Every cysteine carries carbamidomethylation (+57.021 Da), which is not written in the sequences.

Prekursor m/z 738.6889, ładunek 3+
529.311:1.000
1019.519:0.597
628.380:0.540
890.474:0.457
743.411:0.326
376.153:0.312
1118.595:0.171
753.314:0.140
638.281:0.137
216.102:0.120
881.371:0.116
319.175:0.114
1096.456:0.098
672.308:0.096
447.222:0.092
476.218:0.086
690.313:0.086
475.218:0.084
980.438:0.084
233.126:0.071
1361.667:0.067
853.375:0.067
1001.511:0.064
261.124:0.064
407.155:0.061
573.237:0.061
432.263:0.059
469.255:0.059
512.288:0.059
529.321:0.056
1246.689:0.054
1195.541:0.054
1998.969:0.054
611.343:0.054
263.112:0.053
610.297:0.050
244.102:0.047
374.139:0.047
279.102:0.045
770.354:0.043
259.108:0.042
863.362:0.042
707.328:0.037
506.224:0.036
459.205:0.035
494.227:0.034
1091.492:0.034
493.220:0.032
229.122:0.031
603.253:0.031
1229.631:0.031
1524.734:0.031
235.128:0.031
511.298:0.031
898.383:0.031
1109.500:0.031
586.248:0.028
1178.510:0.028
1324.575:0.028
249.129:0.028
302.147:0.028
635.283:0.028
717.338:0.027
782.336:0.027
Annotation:
y3 319.175
y4 432.263
y5 529.311
y6 628.380
y7 743.411
y8 890.474
y9 1019.519
y10 1118.595
y12 1361.667
y13 1524.734
y17 1998.969
b2 216.102
b4 476.218
b6 690.313
b7 853.375
b9 1096.456
b10 1195.541
b11 1324.575
y3-NH3 302.147
y5-H2O 511.298
y5-NH3 512.288
y6-NH3 611.343
y9-H2O 1001.511
y11-NH3 1229.631
b5-H2O 573.237
b6-H2O 672.308
b10-NH3 1178.510
int PY 261.124
int PYD 376.153
int YDQ 407.155
int PYDV 475.218
int VYDQ 506.224
int PYDVY 638.281
int PYDVYD 753.314
Sequence: SQPYDVYDQVEFDVPIGSR
ID confidence: 99%
Runners-up: none
PTMs: none; Formula: C99H144N24O34; Explained intensity: 79%; Bond coverage: 12 of 18; Observed mass: 2213.045 Da

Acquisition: The origin of the sample is Xenopus laevis. The proteins underwent trypsin digestion. The measurements were made on TripleTOF 4600.